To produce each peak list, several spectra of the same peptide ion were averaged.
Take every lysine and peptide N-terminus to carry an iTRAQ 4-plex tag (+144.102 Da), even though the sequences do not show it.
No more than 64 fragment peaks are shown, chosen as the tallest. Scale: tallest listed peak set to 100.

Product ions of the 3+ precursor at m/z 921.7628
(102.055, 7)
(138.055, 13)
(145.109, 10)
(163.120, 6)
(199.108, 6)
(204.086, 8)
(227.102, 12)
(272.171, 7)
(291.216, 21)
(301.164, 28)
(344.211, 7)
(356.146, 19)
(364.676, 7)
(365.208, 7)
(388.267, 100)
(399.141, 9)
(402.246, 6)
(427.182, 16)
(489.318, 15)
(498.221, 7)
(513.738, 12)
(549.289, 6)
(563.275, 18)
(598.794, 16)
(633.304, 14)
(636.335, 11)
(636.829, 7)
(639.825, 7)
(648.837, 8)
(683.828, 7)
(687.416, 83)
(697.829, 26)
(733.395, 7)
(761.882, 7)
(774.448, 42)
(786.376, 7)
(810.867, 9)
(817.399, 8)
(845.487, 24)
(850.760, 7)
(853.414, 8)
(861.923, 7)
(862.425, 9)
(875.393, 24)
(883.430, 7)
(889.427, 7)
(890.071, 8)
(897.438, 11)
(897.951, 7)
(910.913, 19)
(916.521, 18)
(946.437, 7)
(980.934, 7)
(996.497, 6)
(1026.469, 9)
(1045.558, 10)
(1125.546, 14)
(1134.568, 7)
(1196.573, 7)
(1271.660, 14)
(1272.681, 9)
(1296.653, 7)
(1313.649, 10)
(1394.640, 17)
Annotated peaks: 102.055: E immonium, 145.109: intact tag, 199.108: PT internal, 227.102: EP internal, 291.216: y1, 301.164: b2-H3PO4, 344.211: y5 2+, 356.146: EPE internal, 388.267: y2, 399.141: b2, 402.246: KE internal, 427.182: PEEA internal, 489.318: y3, 498.221: PEEAA internal, 513.738: b6 2+, 563.275: b7 2+, 598.794: b8 2+, 633.304: b9-H3PO4 2+, 636.335: y11 2+, 636.829: y11 2+ isotope, 687.416: y5, 697.829: b10-H3PO4 2+, 774.448: y6, 810.867: b12-H3PO4 2+, 845.487: y7, 875.393: b13-H3PO4 2+, 897.438: b5, 910.913: b14-H3PO4 2+, 916.521: y8, 946.437: b15-H3PO4 2+, 1026.469: b6, 1045.558: y9, 1125.546: b7, 1196.573: b8, 1271.660: y11, 1272.681: y11 isotope, 1394.640: b10-H3PO4
Peptide call: SS[+79.9663]PKEEVAS[+79.9663]EPEEAASPTTPK
Match probability: 0.80
Runners-up: S[+79.9663]SPKEEVAS[+79.9663]EPEEAASPTTPK (0.15)
The site of the modification is ambiguous.
From protein: Nucleolar protein 56 (Nop56, Q9D6Z1)
Residues: 528-548

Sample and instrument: Organism: Mus musculus. Fragmentation technique: HCD.